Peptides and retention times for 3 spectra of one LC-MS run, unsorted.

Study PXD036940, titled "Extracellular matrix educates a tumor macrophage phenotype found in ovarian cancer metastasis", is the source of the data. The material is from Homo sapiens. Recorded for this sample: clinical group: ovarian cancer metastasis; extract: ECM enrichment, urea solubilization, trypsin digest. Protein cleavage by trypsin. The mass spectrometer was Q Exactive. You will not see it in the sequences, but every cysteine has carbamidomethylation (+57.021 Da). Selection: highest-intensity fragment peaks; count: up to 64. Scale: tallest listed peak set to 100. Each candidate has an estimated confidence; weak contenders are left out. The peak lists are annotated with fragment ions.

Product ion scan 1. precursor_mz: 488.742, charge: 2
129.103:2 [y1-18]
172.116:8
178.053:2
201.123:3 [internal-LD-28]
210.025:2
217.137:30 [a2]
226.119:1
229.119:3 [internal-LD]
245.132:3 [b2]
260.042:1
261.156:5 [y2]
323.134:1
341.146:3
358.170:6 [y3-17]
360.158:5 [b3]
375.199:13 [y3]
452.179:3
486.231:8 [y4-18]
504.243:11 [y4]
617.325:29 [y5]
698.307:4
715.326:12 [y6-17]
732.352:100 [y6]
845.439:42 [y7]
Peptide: MLDLQ[Deamidated]NNK
Match confidence: very high
Eluted at 48.6 min

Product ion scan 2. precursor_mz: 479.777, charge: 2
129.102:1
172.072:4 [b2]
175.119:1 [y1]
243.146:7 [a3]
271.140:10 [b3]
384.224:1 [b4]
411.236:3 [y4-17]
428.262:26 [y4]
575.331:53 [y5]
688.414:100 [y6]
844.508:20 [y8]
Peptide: [Carbamyl]-AGVIFPVGR
Match confidence: high
Eluted at 98.5 min

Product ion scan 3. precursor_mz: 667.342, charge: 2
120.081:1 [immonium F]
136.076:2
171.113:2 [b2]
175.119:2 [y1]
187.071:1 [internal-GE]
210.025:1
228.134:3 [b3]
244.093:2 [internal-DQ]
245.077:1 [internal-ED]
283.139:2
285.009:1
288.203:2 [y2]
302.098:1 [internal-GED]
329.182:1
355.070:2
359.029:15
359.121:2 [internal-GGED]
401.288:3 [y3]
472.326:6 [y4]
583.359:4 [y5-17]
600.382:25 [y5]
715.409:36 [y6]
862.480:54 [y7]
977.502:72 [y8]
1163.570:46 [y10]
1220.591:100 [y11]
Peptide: LGGEDFDQALLR
Match confidence: very high
Eluted at 83.4 min